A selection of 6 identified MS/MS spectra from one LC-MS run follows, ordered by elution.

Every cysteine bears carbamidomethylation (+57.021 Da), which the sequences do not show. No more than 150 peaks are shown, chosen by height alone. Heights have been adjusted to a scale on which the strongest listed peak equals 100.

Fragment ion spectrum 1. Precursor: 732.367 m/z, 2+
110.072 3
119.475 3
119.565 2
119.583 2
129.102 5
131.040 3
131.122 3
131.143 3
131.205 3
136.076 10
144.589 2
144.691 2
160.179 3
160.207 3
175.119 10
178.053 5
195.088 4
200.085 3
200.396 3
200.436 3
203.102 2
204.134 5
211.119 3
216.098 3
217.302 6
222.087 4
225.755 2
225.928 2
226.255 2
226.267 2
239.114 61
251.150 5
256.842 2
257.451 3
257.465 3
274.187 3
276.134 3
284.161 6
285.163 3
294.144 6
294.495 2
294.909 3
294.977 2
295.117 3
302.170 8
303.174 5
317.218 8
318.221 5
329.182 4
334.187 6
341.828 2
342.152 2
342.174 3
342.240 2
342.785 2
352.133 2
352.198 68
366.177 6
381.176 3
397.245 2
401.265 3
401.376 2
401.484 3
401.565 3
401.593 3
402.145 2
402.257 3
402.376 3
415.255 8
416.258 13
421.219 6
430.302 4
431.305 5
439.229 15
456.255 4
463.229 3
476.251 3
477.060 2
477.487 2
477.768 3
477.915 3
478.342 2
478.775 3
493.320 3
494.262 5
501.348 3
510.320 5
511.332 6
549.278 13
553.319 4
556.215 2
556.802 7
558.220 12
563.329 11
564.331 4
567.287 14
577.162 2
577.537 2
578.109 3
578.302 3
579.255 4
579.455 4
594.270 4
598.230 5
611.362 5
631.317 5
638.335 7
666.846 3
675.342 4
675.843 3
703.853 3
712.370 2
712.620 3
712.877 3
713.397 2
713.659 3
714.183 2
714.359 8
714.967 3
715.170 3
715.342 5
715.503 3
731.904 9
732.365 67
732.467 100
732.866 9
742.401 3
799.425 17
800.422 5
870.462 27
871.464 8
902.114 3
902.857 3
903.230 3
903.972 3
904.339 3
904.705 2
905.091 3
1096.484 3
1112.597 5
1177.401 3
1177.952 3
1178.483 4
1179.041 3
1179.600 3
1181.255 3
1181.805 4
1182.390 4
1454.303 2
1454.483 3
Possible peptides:
* MGYK(+114.04)AGMTHVVR: near certain, 99%
Fragment assignments: 732.365: precursor++ | 870.462: y8 | 799.425: y7 | 136.076: imm Y | 175.119: y1 | 732.866: precursor++ isotope | 871.464: y8 isotope | 556.802: y9++ | 638.335: y10++ | 800.422: y7 isotope | 510.320: y4 | 1112.597: y9 | 611.362: y5 | 594.270: b4 | 110.072: imm H | 742.401: y6 | 274.187: y2 | 666.846: y11++ | 352.133: b3

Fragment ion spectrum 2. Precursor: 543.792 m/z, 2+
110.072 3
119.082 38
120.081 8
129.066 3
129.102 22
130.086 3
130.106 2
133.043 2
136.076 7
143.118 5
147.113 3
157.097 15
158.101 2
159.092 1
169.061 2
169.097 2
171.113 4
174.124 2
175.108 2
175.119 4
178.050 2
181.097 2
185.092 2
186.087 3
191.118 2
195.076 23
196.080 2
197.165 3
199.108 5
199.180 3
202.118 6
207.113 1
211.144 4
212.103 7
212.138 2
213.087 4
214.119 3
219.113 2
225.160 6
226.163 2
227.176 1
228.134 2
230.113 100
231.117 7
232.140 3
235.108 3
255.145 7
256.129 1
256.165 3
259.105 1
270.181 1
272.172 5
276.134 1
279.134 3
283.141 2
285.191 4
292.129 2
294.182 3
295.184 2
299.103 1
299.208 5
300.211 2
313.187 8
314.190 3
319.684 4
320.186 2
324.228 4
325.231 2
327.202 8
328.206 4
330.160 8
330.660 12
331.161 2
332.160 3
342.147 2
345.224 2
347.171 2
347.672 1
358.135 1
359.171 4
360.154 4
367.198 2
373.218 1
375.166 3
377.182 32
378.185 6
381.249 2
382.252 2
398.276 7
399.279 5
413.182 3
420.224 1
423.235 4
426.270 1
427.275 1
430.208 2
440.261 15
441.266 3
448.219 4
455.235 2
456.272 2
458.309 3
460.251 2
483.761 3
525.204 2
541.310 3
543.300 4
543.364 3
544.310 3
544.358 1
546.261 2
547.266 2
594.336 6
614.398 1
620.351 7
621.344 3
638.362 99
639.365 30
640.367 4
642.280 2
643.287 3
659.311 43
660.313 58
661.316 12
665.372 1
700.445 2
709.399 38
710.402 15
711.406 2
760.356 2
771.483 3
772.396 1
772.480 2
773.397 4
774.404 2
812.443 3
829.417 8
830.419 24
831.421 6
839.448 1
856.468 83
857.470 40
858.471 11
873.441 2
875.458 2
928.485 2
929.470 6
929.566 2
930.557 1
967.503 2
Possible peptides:
* TQFAPTPAPR with an M+1 precursor: near certain, 99%
Fragment assignments: 230.113: b2 | 638.362: y6 | 856.468: y8 | 857.470: y8 isotope | 709.399: y7 | 377.182: b3 | 639.365: y6 isotope | 710.402: y7 isotope | 440.261: y4 | 858.471: y8 2nd isotope | 120.081: imm F | 620.351: y6-H2O | 231.117: b2 isotope | 255.145: y2-NH3 | 212.103: b2-H2O | 378.185: b3 isotope | 202.118: a2 | 199.108: PT internal | 272.172: y2 | 319.684: y6++ | 171.113: PT-CO internal | 423.235: y4-NH3 | 175.119: y1 | 213.087: b2-NH3 | 448.219: b4 | 359.171: b3-H2O | 640.367: y6 2nd isotope | 360.154: b3-NH3 | 441.266: y4 isotope | 541.310: y5 | 483.761: y9-H2O++ | 711.406: y7 2nd isotope | 367.198: APTP internal | 181.097: PT-H2O internal | 191.118: FA-CO internal | 967.503: y9-NH3 | 169.097: AP internal | 320.186: y6++ isotope | 430.208: b4-H2O | 219.113: FA internal | 347.171: QFA internal | 276.134: QF internal | 420.224: y8-NH3++ | 839.448: y8-NH3

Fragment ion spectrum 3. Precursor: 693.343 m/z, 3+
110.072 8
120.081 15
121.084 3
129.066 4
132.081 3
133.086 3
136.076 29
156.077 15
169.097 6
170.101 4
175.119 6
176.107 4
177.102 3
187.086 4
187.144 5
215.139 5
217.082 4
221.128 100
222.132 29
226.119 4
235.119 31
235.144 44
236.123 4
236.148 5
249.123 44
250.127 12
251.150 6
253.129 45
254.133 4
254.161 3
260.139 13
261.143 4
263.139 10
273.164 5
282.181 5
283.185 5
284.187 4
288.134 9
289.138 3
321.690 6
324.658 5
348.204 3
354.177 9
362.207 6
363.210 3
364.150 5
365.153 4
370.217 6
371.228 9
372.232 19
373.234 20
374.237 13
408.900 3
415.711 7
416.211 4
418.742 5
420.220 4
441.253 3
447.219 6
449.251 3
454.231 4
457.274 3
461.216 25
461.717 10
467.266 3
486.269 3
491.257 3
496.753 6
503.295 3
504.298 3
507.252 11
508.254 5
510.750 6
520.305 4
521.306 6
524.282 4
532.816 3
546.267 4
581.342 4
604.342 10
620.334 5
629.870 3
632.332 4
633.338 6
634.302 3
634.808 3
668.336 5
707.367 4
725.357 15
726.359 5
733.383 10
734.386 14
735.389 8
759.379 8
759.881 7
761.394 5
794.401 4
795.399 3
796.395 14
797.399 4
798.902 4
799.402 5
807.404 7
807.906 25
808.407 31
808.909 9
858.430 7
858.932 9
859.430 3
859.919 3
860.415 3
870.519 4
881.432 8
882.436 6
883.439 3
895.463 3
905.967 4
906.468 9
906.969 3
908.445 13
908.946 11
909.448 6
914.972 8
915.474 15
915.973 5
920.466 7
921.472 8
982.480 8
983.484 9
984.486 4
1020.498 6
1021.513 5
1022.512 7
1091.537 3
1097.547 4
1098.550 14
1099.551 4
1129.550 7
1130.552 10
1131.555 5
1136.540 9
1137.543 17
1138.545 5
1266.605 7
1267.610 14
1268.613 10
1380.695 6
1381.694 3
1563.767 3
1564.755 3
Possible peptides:
* YVPGALDHGICVAGGSGITPH: near certain, 99%
Fragment assignments: 253.129: y2 | 235.144: a2 | 235.119: y2-H2O | 136.076: imm Y | 156.077: y1 | 725.357: y8 | 796.395: y9 | 908.445: y19++ | 908.946: y19++ isotope | 263.139: b2 | 354.177: y3 | 110.072: imm H | 909.448: y19++ 2nd isotope | 726.359: y8 isotope | 236.148: a2 isotope | 668.336: y7 | 797.399: y9 isotope | 236.123: y2-H2O isotope | 454.231: PGALD internal | 254.133: y2 isotope | 524.282: y5 | 226.119: PGA internal | 860.415: y18++ isotope | 895.463: y10 | 859.919: y18++ | 449.251: y4-H2O | 467.266: y4

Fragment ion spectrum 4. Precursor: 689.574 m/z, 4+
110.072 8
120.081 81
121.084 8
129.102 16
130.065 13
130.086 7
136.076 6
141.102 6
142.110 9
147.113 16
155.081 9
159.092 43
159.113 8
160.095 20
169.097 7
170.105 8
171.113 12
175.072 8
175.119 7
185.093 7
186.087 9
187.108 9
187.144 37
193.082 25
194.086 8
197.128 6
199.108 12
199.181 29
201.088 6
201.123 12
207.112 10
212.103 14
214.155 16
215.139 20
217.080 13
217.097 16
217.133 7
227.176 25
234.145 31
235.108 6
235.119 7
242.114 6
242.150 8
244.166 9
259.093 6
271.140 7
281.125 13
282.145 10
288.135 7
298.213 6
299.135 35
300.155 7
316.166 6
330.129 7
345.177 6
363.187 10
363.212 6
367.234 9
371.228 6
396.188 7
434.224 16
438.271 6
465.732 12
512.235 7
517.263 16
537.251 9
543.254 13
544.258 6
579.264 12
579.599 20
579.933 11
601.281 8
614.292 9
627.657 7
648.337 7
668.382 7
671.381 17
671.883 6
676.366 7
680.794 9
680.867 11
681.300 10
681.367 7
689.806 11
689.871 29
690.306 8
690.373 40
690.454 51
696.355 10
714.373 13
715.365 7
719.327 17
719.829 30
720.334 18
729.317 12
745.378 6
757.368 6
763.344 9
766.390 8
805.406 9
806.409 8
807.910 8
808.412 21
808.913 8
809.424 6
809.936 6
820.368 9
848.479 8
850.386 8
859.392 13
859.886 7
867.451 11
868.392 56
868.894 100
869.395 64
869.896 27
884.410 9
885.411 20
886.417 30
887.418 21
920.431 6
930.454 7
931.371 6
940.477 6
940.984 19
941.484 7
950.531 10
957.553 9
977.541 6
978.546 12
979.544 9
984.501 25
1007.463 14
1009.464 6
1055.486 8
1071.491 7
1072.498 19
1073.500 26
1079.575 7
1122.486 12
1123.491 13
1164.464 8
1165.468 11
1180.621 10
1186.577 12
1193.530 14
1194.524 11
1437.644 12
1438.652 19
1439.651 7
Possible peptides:
* ILAEESAFSAPGGSPFADSDEK(+114.04)AESK with an M+1 precursor: near certain, 99%
Fragment assignments: 868.894: y16++ isotope | 120.081: imm F | 869.395: y16++ 2nd isotope | 868.392: y16++ | 299.135: PGGS internal | 234.145: y2 | 719.829: y12++ isotope | 199.181: a2 | 869.896: y16++ 3rd isotope | 227.176: b2 | 579.599: y16+++ isotope | 1438.652: y12 isotope | 720.334: y12++ 2nd isotope | 719.327: y12++ | 129.102: y1-H2O | 147.113: y1 | 434.224: y4 | 212.103: PGG internal | 1193.530: y10 | 1007.463: y8 | 1123.491: y9 isotope | 543.254: PGGSPF internal | 859.392: y16-H2O++ | 714.373: b7 | 579.264: y16+++ | 1122.486: y9 | 1437.644: y12 | 1194.524: y10 isotope | 579.933: y16+++ 2nd isotope | 696.355: b7-H2O | 363.187: y3 | 805.406: y6 | 121.084: imm F isotope | 806.409: y6 isotope | 396.188: PGGSP internal | 130.086: y1-NH3 | 859.886: y16-H2O++ isotope | 330.129: AEE internal | 676.366: y5 | 930.454: b9-H2O | 1439.651: y12 2nd isotope | 298.213: b3 | 345.177: y3-H2O | 920.431: y7 | 316.166: PFA internal | 544.258: PGGSPF internal isotope | 242.114: GSP internal

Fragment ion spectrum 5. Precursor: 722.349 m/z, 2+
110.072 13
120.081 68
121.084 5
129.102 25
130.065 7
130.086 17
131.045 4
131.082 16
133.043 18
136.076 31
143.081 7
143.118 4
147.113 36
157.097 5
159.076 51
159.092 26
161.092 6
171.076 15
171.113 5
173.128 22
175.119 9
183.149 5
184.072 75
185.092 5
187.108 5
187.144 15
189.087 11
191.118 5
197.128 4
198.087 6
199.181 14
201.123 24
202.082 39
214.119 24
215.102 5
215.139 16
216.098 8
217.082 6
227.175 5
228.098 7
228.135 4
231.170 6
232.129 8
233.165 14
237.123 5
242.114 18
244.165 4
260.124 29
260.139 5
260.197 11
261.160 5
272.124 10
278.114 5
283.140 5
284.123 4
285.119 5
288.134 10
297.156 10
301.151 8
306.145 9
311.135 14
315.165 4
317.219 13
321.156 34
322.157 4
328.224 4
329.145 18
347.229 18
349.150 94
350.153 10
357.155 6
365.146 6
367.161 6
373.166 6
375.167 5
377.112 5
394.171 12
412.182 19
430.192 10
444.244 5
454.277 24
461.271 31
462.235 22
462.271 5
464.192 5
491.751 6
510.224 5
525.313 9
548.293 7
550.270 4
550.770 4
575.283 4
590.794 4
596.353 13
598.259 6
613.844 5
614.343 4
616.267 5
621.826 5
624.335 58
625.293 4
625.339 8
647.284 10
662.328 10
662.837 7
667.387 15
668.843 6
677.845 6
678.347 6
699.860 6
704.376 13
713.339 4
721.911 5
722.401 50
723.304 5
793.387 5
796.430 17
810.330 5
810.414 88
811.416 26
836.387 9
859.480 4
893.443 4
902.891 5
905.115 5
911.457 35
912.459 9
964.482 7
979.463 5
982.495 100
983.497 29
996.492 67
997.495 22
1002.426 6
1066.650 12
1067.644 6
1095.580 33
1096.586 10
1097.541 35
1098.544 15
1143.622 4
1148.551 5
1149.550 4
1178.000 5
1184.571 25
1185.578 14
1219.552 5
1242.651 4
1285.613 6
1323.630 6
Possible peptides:
* TGTSTWWYNSLK: near certain, 99%
Fragment assignments: 810.414: y6 | 996.492: y7 | 624.335: y5 | 159.076: b2 | 147.113: y1 | 1097.541: y8 | 461.271: y4 | 136.076: imm Y | 260.124: b3 | 811.416: y6 isotope | 159.092: imm W | 129.102: y1-H2O | 1184.571: y9 | 997.495: y7 isotope | 242.114: b3-H2O | 329.145: b4-H2O | 347.229: y3 | 130.086: y1-NH3 | 131.082: a2 | 1098.544: y8 isotope | 1185.578: y9 isotope | 260.197: y2 | 430.192: b5-H2O | 297.156: NSL-H2O internal | 232.129: a3 | 625.339: y5 isotope | 1285.613: y10 | 357.155: STW-H2O internal | 365.146: YNS internal | 444.244: y4-NH3 | 793.387: y6-NH3 | 464.192: WYN internal | 616.267: b6-H2O | 375.167: STW internal | 979.463: y7-NH3 | 462.271: y4 isotope | 315.165: NSL internal | 713.339: precursor-H2O++

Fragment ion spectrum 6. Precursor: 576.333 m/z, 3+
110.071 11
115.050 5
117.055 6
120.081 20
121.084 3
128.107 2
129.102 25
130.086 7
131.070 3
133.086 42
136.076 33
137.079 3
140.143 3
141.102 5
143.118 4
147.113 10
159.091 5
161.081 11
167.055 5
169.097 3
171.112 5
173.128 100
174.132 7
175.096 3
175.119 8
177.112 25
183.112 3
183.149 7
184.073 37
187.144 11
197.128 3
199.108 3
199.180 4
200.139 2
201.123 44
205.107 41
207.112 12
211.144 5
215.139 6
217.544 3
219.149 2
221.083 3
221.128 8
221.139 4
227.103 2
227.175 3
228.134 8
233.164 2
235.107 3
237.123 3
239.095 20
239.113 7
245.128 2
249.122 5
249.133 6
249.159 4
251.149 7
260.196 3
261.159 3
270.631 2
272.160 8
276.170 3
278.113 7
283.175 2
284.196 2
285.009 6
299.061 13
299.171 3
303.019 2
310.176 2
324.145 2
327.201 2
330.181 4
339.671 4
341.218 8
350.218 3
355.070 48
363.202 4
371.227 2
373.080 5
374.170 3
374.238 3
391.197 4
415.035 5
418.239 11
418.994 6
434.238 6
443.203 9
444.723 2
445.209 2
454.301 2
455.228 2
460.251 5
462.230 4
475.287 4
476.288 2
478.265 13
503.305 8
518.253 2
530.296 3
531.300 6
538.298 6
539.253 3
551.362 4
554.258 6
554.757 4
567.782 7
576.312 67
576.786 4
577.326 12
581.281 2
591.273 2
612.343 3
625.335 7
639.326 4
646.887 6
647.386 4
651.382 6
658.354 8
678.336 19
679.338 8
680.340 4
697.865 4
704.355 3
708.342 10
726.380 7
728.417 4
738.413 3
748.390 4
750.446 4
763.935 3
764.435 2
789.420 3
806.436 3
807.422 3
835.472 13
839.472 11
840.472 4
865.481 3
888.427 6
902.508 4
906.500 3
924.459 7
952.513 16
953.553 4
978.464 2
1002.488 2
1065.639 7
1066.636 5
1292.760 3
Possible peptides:
* SLAYGGLLLLNHTNLK: very likely, 95%
Fragment assignments: 173.128: a2 | 201.123: b2 | 136.076: imm Y | 129.102: y1-H2O | 110.071: imm H | 839.472: y7 | 147.113: y1 | 228.134: GGL internal | 272.160: b3 | 341.218: LLN internal | 174.132: a2 isotope | 1065.639: y9 | 278.113: YGG internal | 130.086: y1-NH3 | 646.887: y12++ | 1066.636: y9 isotope | 840.472: y7 isotope | 728.417: y13++ | 391.197: YGGL internal | 475.287: y4 | 647.386: y12++ isotope | 763.935: y14++ | 260.196: y2 | 612.343: y5 | 137.079: imm Y isotope | 374.238: y3 | 1292.760: y12 | 183.112: b2-H2O | 454.301: LLLN internal | 284.196: GLL internal | 476.288: y4 isotope | 764.435: y14++ isotope

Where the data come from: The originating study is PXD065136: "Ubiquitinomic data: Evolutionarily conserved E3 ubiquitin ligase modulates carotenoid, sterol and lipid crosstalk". Organism of origin: Phaffia rhodozyma. Proteins were extracted from 12 h cultures in urea buffer, alkylated with iodoacetamide, digested with trypsin and desalted on C18. K-ε-GG peptides were enriched by antibody. Analysis used nanoLC C18 on a Q Exactive HF-X in positive mode, DDA top20 with HCD. Conditions of this sample: strain: CBS 6938; genotype: wild type; material: cells; time: 12 h culture; extract: K-ε-GG ubiquitin remnant peptide enrichment. The digest was prepared with trypsin. Precursors were fragmented using HCD; instrument: Q Exactive HF-X.